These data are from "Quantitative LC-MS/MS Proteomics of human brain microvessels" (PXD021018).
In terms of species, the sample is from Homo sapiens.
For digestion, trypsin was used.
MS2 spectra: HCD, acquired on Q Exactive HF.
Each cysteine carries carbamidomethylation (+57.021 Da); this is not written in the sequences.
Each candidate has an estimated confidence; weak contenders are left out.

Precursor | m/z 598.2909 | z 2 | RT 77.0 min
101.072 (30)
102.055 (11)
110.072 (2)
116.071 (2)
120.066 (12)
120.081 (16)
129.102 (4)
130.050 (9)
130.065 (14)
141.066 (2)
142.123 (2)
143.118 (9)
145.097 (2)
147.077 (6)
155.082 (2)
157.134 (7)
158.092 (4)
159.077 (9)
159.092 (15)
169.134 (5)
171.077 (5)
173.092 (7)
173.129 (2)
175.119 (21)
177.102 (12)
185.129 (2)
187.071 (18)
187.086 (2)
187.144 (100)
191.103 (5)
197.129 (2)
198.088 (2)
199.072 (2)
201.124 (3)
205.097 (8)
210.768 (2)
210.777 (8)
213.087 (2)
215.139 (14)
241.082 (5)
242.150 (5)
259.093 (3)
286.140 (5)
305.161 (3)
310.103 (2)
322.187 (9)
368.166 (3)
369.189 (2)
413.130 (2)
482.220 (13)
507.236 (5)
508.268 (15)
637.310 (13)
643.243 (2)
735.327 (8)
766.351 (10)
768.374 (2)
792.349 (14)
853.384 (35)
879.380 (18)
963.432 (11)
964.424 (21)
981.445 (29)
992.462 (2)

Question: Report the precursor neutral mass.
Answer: With 1.00728 as the proton mass, (m/z − 1.00728) × 2 = 1194.567 Da.

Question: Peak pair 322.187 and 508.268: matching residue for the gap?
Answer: Subtraction gives 186.081, which matches the residue mass of tryptophan (W) (186.079).

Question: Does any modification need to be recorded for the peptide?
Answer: No modification to report.

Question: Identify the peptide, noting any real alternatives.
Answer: TLQSEEWFR 99%

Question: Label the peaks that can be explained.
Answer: 101.072 -> Imm-Q | 102.055 -> Imm-E | 120.081 -> Imm-F | 158.092 -> y(1)-17 | 159.092 -> Imm-W | 175.119 -> y(1) | 187.144 -> a(2) | 197.129 -> b(2)-18 | 215.139 -> b(2) | 241.082 -> internal EE-18 | 242.150 -> internal LQ | 259.093 -> internal EE | 305.161 -> y(2)-17 | 322.187 -> y(2) | 482.220 -> y(7)-18(2+) | 508.268 -> y(3) | 637.310 -> y(4) | 766.351 -> y(5) | 853.384 -> y(6) | 963.432 -> y(7)-18 | 964.424 -> y(7)-17 | 981.445 -> y(7)

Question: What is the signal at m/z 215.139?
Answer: m/z 215.139 = b(2); the first 2 residues (TL), charge 1+.